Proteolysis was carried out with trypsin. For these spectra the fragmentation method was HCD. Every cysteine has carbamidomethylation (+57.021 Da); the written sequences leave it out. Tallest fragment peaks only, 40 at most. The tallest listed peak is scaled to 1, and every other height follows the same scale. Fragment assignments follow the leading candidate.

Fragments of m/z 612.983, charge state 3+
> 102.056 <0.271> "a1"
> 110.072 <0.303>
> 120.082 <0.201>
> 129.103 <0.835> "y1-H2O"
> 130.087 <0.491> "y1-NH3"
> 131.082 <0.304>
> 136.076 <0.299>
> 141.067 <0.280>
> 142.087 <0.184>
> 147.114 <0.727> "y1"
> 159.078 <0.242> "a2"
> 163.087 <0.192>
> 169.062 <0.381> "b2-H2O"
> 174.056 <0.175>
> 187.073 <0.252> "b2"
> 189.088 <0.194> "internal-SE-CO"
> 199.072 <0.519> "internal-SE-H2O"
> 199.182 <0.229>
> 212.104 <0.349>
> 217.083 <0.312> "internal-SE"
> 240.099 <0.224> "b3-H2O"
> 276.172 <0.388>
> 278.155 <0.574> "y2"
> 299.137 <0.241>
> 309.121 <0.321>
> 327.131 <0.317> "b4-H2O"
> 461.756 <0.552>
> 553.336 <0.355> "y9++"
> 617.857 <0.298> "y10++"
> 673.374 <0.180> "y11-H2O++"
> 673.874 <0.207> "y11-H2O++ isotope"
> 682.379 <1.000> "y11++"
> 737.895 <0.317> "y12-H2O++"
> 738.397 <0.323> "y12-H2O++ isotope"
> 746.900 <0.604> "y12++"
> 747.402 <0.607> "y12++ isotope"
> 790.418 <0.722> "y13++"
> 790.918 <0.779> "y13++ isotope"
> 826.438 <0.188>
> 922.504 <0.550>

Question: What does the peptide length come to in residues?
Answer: Peptide length = 16 residues.

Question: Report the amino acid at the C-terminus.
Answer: K = lysine.

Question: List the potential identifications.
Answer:
* EGASEEEIRLSKMVMK - 99%

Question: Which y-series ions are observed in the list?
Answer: y1, y2, y9, y10, y11, y12 and y13.